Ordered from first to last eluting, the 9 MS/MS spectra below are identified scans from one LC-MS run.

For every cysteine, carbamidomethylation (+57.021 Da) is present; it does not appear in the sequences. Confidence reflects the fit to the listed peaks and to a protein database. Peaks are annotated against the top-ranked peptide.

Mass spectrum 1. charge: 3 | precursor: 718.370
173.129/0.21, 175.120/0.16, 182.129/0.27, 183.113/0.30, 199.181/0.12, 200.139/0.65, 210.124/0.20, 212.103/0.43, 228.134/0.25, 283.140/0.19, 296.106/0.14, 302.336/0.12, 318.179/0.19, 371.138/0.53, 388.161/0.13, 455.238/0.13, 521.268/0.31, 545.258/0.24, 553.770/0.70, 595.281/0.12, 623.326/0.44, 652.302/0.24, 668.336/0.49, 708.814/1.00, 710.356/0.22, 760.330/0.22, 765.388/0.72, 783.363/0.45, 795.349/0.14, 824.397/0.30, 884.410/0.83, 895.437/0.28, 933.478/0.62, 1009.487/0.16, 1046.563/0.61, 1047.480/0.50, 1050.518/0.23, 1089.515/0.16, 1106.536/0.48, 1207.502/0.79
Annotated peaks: 173.129 [a2], 183.113 [b2-H2O], 212.103 [PN internal], 283.140 [PNA internal], 318.179 [y4], 455.238 [y5], 545.258 [y12-NH3(2+)], 553.770 [y12(2+)], 595.281 [b6], 623.326 [y7], 652.302 [b7], 710.356 [y8], 765.388 [b8], 824.397 [y9], 895.437 [y10], 933.478 [b10], 1009.487 [y11], 1046.563 [b11], 1089.515 [y12-NH3], 1106.536 [y12]
Top hit: TVDAAHGLPALPNANSPAHGGGK picked at isotope +1
Reliability: confident, 99%
Order not shown by the fragments: T1-H6, P9-A10, P17-A18, G20-K23

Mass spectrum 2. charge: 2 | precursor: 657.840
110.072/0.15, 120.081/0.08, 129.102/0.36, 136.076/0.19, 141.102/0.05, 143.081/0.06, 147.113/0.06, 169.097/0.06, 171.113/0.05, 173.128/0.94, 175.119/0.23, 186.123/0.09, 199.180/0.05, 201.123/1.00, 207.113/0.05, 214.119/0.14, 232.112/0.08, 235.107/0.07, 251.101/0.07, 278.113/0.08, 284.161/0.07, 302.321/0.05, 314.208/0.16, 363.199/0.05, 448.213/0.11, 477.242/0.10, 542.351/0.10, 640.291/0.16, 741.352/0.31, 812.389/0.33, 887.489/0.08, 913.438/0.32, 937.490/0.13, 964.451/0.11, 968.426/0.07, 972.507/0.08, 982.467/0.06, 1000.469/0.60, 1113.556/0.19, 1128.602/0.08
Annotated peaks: 136.076 [imm Y], 173.128 [a2], 175.119 [y1], 201.123 [b2], 278.113 [YN internal], 314.208 [b3], 363.199 [y3], 448.213 [y8-H2O(2+)], 477.242 [y4], 741.352 [y6], 812.389 [y7], 913.438 [y8], 982.467 [y9-H2O], 1000.469 [y9], 1113.556 [y10]
Top hit: SLLSTATYNSTR picked at isotope +1
Reliability: confident, 99%
Order not shown by the fragments: S1-L2, T7-Y8, S10-T11

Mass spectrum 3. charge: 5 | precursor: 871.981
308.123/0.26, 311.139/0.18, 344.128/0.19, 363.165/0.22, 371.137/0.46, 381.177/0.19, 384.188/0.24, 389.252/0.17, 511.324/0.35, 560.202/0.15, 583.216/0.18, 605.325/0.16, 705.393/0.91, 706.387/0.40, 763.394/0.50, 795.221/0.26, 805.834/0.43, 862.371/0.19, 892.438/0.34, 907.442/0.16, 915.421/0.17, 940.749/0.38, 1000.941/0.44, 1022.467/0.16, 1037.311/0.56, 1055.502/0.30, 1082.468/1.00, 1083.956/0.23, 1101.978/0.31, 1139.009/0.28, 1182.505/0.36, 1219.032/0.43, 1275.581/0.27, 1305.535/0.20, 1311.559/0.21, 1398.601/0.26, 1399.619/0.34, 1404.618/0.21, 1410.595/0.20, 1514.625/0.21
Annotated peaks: 371.137 [b3-H2O], 384.188 [PTGQ internal], 389.252 [y4], 511.324 [PKALT internal], 605.325 [y6], 763.394 [y8], 892.438 [y9], 940.749 [y25(3+)], 1000.941 [y18(2+)], 1055.502 [y10], 1082.468 [y19(2+)], 1139.009 [y20(2+)], 1219.032 [y21(2+)], 1275.581 [y12], 1311.559 [y23(2+)], 1404.618 [y13], 1410.595 [y25(2+)]
Top hit: EVCTECEDPKALTPTGQCIYGCEHLEGYYEGTSEGGKK picked at isotope +3
Reliability: fairly confident, 90%
Order not shown by the fragments: E1-T13, P14-T15, G16-Q17, G21-L25, G27-Y28, G31-T32, S33-E34, G35-K38

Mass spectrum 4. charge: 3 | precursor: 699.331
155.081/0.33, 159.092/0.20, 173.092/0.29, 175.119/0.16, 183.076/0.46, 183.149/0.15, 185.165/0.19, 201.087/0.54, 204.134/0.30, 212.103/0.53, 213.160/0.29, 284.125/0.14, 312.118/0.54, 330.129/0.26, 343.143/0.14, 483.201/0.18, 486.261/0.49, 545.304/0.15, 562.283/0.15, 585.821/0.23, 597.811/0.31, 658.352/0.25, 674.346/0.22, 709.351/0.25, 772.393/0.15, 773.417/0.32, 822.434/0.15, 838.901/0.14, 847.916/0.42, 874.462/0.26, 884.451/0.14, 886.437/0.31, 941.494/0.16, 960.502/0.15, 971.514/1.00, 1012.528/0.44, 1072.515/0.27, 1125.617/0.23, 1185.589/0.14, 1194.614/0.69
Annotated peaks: 173.092 [a2], 183.076 [b2-H2O], 201.087 [b2], 204.134 [y2], 312.118 [b3-H2O], 330.129 [b3], 343.143 [PNM internal], 562.283 [y5], 597.811 [y11(2+)], 709.351 [y6], 822.434 [y7], 838.901 [y16-H2O(2+)], 847.916 [y16(2+)], 1194.614 [y11]
Top hit: EAEAPNMGTPGAFLFDKDGK picked at isotope +1
Reliability: fairly confident, 90%
Taxon: Giardia duodenalis | Order not shown by the fragments: E1-A2, P5-T9, P10-F13, D16-D18, G19-K20

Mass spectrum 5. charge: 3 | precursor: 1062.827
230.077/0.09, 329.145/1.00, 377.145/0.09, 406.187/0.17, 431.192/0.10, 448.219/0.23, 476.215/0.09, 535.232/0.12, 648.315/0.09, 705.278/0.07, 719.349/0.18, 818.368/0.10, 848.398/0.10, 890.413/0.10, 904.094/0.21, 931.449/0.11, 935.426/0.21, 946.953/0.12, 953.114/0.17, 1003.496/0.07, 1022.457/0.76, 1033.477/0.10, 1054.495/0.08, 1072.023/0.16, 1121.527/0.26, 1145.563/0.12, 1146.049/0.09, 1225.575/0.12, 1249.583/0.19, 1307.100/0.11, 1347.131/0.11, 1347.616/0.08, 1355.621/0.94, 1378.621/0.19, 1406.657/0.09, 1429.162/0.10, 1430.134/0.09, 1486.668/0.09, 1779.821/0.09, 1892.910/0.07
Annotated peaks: 230.077 [ND internal], 329.145 [b3], 377.145 [NDF internal], 406.187 [y3], 448.219 [a4], 476.215 [b4], 535.232 [y4], 648.315 [y5], 705.278 [PYCFH internal], 719.349 [y6], 818.368 [PYCFHL internal], 848.398 [y7], 890.413 [y16(2+)], 935.426 [y8], 946.953 [y17(2+)], 953.114 [y24(3+)], 1003.496 [y18(2+)], 1022.457 [y9], 1072.023 [y19(2+)], 1121.527 [y10], 1145.563 [y20(2+)], 1225.575 [y21(2+)], 1249.583 [y11], 1307.100 [y22(2+)], 1347.131 [y23-NH3(2+)], 1355.621 [y23(2+)], 1378.621 [y12], 1406.657 [b11], 1429.162 [y24(2+)], 1486.668 [y25(2+)], 1779.821 [y16], 1892.910 [y17]
Top hit: VNDFPYCFHLLSGEKEQVSSEALEACR picked at isotope +1
Reliability: confident, 99%
Taxon: Giardia duodenalis | Order not shown by the fragments: V1-N2, S12-K15, A25-R27

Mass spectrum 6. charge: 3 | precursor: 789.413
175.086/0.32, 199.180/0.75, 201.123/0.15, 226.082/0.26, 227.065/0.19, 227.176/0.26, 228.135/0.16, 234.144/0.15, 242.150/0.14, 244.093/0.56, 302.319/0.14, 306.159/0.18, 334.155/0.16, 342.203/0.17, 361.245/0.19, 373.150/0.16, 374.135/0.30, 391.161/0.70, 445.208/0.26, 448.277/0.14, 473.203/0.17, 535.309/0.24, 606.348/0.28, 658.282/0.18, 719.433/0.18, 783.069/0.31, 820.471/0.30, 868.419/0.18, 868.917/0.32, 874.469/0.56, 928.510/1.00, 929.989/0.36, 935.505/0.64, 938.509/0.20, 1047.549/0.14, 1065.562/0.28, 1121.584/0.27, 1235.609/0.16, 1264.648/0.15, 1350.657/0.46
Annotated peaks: 226.082 [b2-H2O], 227.065 [b2-NH3], 228.135 [VQ internal], 242.150 [GLA internal], 244.093 [b2], 361.245 [y3], 373.150 [b3-H2O], 374.135 [b3-NH3], 391.161 [b3], 473.203 [b4-NH3], 658.282 [b6-NH3], 783.069 [prec-H2O(3+)], 874.469 [y16(2+)], 928.510 [y8], 929.989 [y17-NH3(2+)], 938.509 [y17(2+)], 1047.549 [y9-H2O], 1065.562 [y9]
Top hit: QDFVQGLAELAQHPQNVETIK picked at isotope +1
Reliability: fairly confident, 90%
Taxon: Giardia duodenalis | Order not shown by the fragments: Q1-D2, G6-Q12, P14-E18, T19-K21

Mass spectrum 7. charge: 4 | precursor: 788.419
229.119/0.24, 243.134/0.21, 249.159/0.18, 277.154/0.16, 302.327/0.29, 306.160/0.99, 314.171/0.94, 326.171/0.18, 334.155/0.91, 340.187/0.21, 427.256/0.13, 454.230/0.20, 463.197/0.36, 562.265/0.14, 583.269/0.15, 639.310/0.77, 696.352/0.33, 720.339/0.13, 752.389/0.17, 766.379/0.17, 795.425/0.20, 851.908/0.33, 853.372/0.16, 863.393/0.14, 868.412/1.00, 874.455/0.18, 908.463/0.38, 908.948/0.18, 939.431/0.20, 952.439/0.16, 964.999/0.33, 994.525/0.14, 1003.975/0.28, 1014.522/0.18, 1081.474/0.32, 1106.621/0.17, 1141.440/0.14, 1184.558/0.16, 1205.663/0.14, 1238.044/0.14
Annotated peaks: 314.171 [b3], 326.171 [LPD internal], 340.187 [ELP internal], 427.256 [b4], 454.230 [PDLQ internal], 583.269 [PDLQE internal], 696.352 [PDLQEL internal], 720.339 [y6], 766.379 [y13(2+)], 851.908 [y15(2+)], 908.463 [y16(2+)], 964.999 [y17(2+)], 1014.522 [y18(2+)], 1184.558 [y10]
Top hit: LAELPDLQELVLIGNPLHQQHASTGNWR picked at isotope +1
Reliability: fairly confident, 90%
Taxon: Giardia duodenalis | Order not shown by the fragments: L1-E3, P5-L10, G14-N15, P16-H18, Q19-A22, S23-R28

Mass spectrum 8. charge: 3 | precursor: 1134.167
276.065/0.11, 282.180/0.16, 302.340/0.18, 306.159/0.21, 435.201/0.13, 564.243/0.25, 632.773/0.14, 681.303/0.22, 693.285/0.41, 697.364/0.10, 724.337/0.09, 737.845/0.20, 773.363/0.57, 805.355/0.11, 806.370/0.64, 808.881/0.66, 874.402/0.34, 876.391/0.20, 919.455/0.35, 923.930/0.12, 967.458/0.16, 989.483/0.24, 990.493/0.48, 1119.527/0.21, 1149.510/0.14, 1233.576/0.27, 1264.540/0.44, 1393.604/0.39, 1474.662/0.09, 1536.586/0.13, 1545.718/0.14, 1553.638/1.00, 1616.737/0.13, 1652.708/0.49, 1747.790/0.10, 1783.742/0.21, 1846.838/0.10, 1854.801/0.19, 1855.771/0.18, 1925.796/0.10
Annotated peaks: 276.065 [CD internal], 282.180 [PLA internal], 306.159 [y2], 435.201 [y3], 564.243 [y4], 632.773 [b11(2+)], 681.303 [b12(2+)], 693.285 [y5], 737.845 [b13(2+)], 773.363 [b14(2+)], 805.355 [b7], 806.370 [y6], 808.881 [b15(2+)], 874.402 [b16(2+)], 876.391 [b8], 919.455 [y7], 923.930 [b17(2+)], 989.483 [b9], 990.493 [y8], 1119.527 [y9], 1149.510 [b10], 1233.576 [y10], 1264.540 [b11], 1393.604 [y11], 1474.662 [b13], 1545.718 [b14], 1553.638 [y12], 1616.737 [b15], 1652.708 [y13], 1747.790 [b16], 1783.742 [y14], 1846.838 [b17], 1854.801 [y15], 1925.796 [y16]
Top hit: KHGGDYFALCDPLAAMVCCNEAIIEEEMR picked at isotope +1
Reliability: confident, 99%
Order not shown by the fragments: K1-F7, M28-R29

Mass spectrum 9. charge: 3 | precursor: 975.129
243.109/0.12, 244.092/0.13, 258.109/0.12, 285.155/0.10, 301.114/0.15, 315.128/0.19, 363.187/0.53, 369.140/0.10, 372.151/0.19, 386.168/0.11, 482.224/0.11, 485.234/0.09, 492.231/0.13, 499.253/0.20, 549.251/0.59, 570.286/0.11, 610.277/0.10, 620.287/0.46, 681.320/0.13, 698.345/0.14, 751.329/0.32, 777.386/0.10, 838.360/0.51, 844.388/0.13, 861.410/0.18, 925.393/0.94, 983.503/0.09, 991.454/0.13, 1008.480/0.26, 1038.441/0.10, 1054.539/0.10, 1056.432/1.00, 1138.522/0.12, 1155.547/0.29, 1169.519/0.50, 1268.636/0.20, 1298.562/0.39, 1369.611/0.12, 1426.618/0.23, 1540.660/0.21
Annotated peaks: 243.109 [NGA internal], 244.092 [NE internal], 258.109 [EAG internal], 285.155 [LNG internal], 315.128 [ANE internal], 363.187 [y3], 372.151 [NEAG internal], 386.168 [ANEA internal], 482.224 [b5-NH3], 492.231 [y4], 499.253 [b5], 549.251 [y5], 570.286 [b6], 620.287 [y6], 681.320 [b8-NH3], 698.345 [b8], 751.329 [y7], 838.360 [y8], 844.388 [b9-NH3], 861.410 [b9], 925.393 [y9], 991.454 [b10-NH3], 1008.480 [b10], 1056.432 [y10], 1138.522 [b11-NH3], 1155.547 [b11], 1169.519 [y11], 1268.636 [b12], 1298.562 [y12], 1426.618 [y14], 1540.660 [y15]
Top hit: AIANEAGAYFFLLNGAEIMSSMAGESEK picked at isotope +2
Reliability: fairly confident, 95%
Order not shown by the fragments: A1-E5, G7-A8, G15-A16, S26-K28

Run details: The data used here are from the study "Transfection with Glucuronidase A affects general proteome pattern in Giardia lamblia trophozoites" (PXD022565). Organism of origin: Giardia duodenalis assemblage B. Recorded for this sample: strain: WBC6; material: trophozoites; genotype: wild type (untransfected); medium: modified TYI-S-33. The digest was prepared with trypsin. Precursors were fragmented using HCD; instrument: Q Exactive HF.